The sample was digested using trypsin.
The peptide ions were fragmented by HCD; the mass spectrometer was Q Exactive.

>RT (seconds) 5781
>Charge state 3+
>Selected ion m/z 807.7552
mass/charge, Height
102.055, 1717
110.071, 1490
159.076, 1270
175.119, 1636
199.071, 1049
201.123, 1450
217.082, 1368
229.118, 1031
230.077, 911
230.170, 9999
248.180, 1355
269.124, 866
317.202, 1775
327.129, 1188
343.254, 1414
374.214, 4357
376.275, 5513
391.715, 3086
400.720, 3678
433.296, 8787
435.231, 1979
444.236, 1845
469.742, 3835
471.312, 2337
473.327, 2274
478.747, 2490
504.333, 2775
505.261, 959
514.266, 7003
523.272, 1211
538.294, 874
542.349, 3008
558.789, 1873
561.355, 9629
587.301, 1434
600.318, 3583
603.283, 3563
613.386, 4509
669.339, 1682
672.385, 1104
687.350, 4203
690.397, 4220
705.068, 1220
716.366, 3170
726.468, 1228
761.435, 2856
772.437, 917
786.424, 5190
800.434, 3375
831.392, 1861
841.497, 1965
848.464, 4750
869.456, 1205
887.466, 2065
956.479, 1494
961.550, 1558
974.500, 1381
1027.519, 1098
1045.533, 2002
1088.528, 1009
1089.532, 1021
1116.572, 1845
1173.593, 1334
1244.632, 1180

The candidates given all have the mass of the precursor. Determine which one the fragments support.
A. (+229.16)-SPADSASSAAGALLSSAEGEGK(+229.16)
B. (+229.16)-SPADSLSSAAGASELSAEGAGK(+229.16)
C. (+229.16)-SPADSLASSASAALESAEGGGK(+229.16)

The answer is B, (+229.16)-SPADSLSSAAGASELSAEGAGK(+229.16). Match counts for b and y ions: 5 for A, 18 for B and 9 for C.

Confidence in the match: confident
Annotated peaks: 102.06 -> immonium E, 159.08 -> internal SA, 199.07 -> internal SE-H2O, 201.12 -> internal SL, 217.08 -> internal SE, 230.17 -> tag ion, 317.20 -> b_1, 376.28 -> y_1, 433.30 -> y_2, 504.33 -> y_3, 561.36 -> y_4, 600.32 -> b_4, 669.34 -> b_5-H2O, 672.39 -> y_5-H2O, 687.35 -> b_5, 690.40 -> y_5, 761.44 -> y_6, 772.44 -> a_6, 800.43 -> b_6, 848.46 -> y_7, 869.46 -> b_7-H2O, 887.47 -> b_7, 956.48 -> b_8-H2O, 961.55 -> y_8, 974.50 -> b_8, 1027.52 -> b_9-H2O, 1045.53 -> b_9, 1116.57 -> b_10, 1173.59 -> b_11, 1244.63 -> b_12